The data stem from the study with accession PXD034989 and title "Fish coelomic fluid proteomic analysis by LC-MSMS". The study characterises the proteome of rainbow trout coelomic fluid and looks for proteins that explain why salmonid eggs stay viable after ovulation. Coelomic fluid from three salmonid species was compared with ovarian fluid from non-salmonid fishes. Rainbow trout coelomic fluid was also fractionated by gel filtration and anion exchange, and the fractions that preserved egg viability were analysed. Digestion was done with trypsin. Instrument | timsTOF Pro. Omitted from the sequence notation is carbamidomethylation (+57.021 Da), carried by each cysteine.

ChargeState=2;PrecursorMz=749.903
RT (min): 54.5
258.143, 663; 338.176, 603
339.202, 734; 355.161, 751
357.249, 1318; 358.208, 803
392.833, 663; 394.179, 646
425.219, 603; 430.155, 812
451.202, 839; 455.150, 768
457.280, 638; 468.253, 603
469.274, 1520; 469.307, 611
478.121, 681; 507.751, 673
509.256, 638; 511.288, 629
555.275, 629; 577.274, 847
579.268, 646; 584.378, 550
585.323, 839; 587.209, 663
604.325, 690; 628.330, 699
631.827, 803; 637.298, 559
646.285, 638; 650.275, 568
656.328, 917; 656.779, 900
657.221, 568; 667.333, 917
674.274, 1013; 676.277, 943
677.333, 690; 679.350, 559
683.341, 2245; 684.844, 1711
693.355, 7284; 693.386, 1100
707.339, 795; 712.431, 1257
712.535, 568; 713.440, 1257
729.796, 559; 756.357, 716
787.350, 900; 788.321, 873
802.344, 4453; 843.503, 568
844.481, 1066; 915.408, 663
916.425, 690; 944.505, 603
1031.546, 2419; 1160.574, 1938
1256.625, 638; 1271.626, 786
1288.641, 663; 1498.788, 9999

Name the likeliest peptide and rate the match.
LPQESTMQVQLPK (near certain, 99%)

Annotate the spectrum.
339.202 (b3+); 355.161 (PQE internal); 357.249 (y3+); 468.253 (b4+); 469.274 (QVQL internal); 555.275 (b5+); 584.378 (y5+); 628.330 (a6+); 656.328 (b6+); 674.274 (PQESTM internal); 684.844 (y12-NH3++); 693.355 (y12++); 712.431 (y6+); 787.350 (b7+); 915.408 (b8+); 944.505 (y8+); 1031.546 (y9+); 1271.626 (y11-NH3+); 1288.641 (y11+); 1498.788 (p+)

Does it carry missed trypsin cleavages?
No site was missed.